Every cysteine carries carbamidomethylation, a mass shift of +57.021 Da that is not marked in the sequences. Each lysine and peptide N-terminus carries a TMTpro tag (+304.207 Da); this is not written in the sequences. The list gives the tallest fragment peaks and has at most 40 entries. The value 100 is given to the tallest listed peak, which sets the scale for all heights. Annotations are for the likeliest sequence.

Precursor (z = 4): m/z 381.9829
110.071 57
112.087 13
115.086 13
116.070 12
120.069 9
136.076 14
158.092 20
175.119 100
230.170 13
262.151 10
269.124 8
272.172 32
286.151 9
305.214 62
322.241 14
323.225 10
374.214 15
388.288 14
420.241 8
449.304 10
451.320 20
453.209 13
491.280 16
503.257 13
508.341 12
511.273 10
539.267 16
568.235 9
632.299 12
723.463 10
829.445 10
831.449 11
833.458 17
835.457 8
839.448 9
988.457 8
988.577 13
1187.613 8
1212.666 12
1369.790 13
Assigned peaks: 175.119 is y1, 305.214 is intact tag, 158.092 is y1-NH3, 374.214 is y3, 112.087 is Imm-R-NH3, 503.257 is y4, 632.299 is y5, 286.151 is y2-NH3
Proposed sequence: RKEEAQR
Certainty: 99%
Molecular formula: C52[13C]14H115N17[15N]4O19 | Theoretical neutral mass: 1523.9029 Da | Precursor mass error: -0.3 ppm | Matched intensity: 36% | Source protein: UBX domain-containing protein 4 (Ubxn4, Q8VCH8) | Protein positions: 213-219 | Species: Mus musculus | Measured neutral mass: 1523.902 Da

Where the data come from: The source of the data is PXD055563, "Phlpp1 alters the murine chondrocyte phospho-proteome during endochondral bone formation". This one is from Mus musculus. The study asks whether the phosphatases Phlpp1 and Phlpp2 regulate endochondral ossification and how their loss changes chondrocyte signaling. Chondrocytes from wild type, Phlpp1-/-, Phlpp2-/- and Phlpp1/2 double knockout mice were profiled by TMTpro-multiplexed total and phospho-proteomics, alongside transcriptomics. Sample details: material: chondrocytes; extract: total protein (unenriched); fraction: 06. The protease used was trypsin. The data come from Orbitrap Fusion Lumos.